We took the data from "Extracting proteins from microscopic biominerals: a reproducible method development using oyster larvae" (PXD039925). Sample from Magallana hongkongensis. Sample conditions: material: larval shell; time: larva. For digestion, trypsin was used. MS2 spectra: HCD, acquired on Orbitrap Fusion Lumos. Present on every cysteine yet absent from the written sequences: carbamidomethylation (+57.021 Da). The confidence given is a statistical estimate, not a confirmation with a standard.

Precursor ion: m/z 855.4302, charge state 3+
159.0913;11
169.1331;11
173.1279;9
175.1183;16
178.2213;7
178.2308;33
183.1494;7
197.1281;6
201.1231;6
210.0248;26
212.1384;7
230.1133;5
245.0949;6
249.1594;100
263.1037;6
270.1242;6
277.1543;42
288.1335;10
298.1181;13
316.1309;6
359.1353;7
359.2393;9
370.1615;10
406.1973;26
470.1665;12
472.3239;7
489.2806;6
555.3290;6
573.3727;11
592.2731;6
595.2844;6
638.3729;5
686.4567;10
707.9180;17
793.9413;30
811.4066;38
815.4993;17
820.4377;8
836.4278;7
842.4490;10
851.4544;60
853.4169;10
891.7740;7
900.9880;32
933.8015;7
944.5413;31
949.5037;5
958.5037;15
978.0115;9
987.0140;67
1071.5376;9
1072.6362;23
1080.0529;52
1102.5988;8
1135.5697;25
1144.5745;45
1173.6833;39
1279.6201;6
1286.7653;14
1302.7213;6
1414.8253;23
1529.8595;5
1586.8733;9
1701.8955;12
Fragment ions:
249.16 → a2
987.01 → y19++
851.45 → y16++
1080.05 → y20++
1144.57 → y21++
277.15 → b2
1173.68 → y10
900.99 → y17++
944.54 → y8
793.94 → y15++
406.20 → b3
1135.57 → y21-H2O++
1414.83 → y13
1072.64 → y9
815.50 → y7
707.92 → y13++
175.12 → y1
958.50 → y18++
1286.77 → y11
298.12 → internal EW-H2O
1701.90 → y16
573.37 → y5
159.09 → immonium W
842.45 → y16-H2O++
288.13 → internal EW-CO
686.46 → y6
1586.87 → y15
359.24 → y3
978.01 → y19-H2O++
1071.54 → y20-NH3++
359.14 → internal WGD
472.32 → y4
316.13 → internal EW
592.27 → b4
949.50 → y18-H2O++
1529.86 → y14
Best hit: YIEWGDVN[Deamidated]GDGALTKEELTIAIR (0.99)
Elemental formula: C114H178N28O39
Theoretical neutral mass: 2563.2806 Da
Share of listed intensity explained: 75%
Order taken from the database: Y1-I2, G11-A12, A21-I22